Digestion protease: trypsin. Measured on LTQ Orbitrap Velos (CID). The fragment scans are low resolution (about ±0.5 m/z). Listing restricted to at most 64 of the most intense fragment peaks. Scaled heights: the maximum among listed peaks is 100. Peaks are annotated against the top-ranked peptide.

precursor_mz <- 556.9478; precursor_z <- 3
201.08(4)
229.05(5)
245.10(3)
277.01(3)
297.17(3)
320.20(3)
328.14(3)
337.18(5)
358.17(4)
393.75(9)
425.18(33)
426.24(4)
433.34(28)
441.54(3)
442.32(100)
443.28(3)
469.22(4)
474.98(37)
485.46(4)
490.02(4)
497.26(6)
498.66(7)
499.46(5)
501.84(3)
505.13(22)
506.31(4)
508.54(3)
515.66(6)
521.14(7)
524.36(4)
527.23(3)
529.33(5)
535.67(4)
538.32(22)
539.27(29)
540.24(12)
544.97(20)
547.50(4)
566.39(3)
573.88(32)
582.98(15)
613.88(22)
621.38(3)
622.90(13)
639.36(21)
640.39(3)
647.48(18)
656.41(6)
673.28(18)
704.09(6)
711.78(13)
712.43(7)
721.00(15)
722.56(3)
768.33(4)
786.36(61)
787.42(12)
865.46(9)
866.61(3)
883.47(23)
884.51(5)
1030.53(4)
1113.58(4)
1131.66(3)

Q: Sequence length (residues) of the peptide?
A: Residue count: 14.

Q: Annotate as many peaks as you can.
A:
ion	m/z
y_3	425.18
y_4	538.32
y_5	639.36
y_5++	320.20
y_10++	582.98
y_11++	656.41
y_12++	721.00
b_2	229.05
b_3	358.17
b_4	505.13
b_6	673.28
b_9	1030.53
b_10	1131.66
b_10++	566.39
b_11++	622.90
y_2-NH3	245.10
y_5-H2O	621.38
y_10-H2O++	573.88
y_11-H2O++	647.48
y_12-H2O++	711.78
b_11-H2O++	613.88
a_2	201.08
b_7++ or y_6++	393.75
b_8-H2O++ or y_7-H2O++	433.34
b_8++ or y_7++	442.32
y_6 or b_7	786.36
y_7-H2O or b_8-H2O	865.46
y_7 or b_8	883.47
y_3 isotope	426.24
b_4 isotope	506.31
y_5 isotope	640.39

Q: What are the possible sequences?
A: DIEM[Oxidation]PALPFTIYSR
Confidence: almost certain, 99%

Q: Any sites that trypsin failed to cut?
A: None were missed.

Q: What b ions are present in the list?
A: b2, b3, b4, b6, b9, b10 and b11.